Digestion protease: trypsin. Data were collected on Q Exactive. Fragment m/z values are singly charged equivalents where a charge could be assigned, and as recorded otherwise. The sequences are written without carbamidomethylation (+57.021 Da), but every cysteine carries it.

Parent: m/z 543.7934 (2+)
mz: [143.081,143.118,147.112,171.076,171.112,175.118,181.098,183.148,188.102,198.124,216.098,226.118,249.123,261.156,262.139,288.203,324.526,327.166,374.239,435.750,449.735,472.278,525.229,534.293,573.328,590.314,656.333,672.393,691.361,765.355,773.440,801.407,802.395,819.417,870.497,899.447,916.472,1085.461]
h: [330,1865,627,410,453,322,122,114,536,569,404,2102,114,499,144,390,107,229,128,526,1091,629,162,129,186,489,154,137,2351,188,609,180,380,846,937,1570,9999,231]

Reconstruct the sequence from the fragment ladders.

Precursor record: m/z 543.7934 | charge 2+ | neutral mass 1085.572 Da.

y ladder as read from the C-terminus, with water plus a proton (19.018) as the base:
y1 147.112: +128.094 = K
y2 261.156: +114.044 = N
y3 374.239: +113.083 = L/I
y5 590.314: +216.075 = a gap that may be D + T, or E + S (this step gives no order)
y6 691.361: +101.047 = T
y7 819.417: +128.056 = Q
y8 916.472: +97.055 = P
Final y -> MH+: 170.11 = a gap that may be A + V, or G + L/I (this step gives no order)

What the steps support is <gap 170.11>PQT<gap 216.075>LNK; they leave the rest open. Read L as L or I.

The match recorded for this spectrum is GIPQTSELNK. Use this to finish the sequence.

- GI: calculated 170.106, observed 170.11
- SE: calculated 216.075, observed 216.075
Total: 1085.572 Da calculated, 1085.572 Da from the precursor.

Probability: 99%
Fragment annotation:
y1 147.112
y2 261.156
y3 374.239
y5 590.314
y6 691.361
y7 819.417
y8 916.472
b2 171.112
y7-H2O 801.407
y7-NH3 802.395
y8-NH3 899.447
y8-H2O 2+ 449.735
a2 143.118
internal PQ-CO 198.124
internal PQ 226.118
internal PQT 327.166